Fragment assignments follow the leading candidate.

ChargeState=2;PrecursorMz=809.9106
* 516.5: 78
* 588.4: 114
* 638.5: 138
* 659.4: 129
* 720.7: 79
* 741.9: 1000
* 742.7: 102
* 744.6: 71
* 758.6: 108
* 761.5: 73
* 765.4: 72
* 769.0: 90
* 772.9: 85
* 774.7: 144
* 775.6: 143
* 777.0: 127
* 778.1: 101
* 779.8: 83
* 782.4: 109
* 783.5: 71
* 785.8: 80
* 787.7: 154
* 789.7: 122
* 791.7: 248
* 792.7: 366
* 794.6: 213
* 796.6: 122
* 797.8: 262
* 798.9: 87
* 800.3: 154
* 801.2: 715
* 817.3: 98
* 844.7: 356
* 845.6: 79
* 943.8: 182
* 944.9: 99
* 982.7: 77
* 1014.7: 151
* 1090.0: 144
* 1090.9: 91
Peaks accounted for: y6 at 516.5, y9 +SLA at 787.7, y10 +G at 844.7, y11 +V at 943.8, b5-NH3 at 588.4, b6-NH3 at 659.4, b7-NH3 at 758.6, y12 or b10-H2O at 1014.7, prec-H2O++ at 801.2, y10 M+1 at 845.6, y11 M+1 at 944.9
Match: QEM[+15.9949]EAAVGSLAGAIAGK
ID confidence: probable, 90%
Mods: oxidation on M3
Chemical formula: C67H115N19O25S
Calculated monoisotopic mass: 1617.8032 Da
Precursor mass error: +2.1 ppm
Matched intensity: 32%
Cleavages seen: 4 of 16
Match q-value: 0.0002

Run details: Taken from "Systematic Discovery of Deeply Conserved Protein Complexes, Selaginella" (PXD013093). The specimen is from Selaginella moellendorffii. Conditions of this sample: run type: fraction series; material: green tissue; extract: native protein extract, size exclusion chromatography; fraction: SEC fraction 23. The proteins were cleaved with trypsin. The peptides were measured on Orbitrap Fusion Lumos. Fragments were measured at unit resolution, so match them within 0.5 m/z.